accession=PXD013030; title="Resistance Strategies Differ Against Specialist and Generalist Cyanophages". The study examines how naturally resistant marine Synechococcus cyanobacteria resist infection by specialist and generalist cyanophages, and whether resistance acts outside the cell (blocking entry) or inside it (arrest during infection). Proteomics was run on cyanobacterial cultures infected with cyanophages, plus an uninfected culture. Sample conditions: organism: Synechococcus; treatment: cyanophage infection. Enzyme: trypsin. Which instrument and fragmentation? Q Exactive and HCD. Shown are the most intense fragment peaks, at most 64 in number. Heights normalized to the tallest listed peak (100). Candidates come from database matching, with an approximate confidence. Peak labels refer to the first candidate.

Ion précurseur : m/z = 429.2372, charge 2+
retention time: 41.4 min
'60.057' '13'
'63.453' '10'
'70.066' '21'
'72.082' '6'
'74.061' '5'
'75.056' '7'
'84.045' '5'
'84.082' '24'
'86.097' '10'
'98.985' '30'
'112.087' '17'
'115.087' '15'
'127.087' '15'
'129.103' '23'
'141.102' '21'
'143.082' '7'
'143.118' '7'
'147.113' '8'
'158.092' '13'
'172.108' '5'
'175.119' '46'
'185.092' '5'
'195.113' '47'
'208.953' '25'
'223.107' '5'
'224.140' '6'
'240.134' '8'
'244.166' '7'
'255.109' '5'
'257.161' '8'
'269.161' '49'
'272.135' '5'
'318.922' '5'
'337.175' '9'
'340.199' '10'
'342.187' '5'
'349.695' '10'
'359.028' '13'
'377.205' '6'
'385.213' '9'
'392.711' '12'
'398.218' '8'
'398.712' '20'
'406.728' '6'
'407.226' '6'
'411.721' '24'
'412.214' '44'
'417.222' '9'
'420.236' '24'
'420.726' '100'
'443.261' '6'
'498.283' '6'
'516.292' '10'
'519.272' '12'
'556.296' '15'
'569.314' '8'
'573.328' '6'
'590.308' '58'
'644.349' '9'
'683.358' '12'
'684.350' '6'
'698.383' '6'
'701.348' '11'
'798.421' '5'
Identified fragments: y1 +R 175.12 | y4 +GAN 417.22 | y5 +V 516.29 | y6 +Q 644.35 | b2 +[+57.0215]-RQ 342.19 | b4 +VG 498.28 | b5 +A 569.31 | b6 +N 683.36 | y1-17 158.09 | y2-17 272.14 | parent-18^2 420.24 | parent-17^2 420.73 | immonium V 72.08 | immonium Q-17 84.05 | immonium R-17 112.09
Candidate sequences:
1. [+57.0215]-RQVGANR (prob. 70%)
Neutral mass: 856.460 Da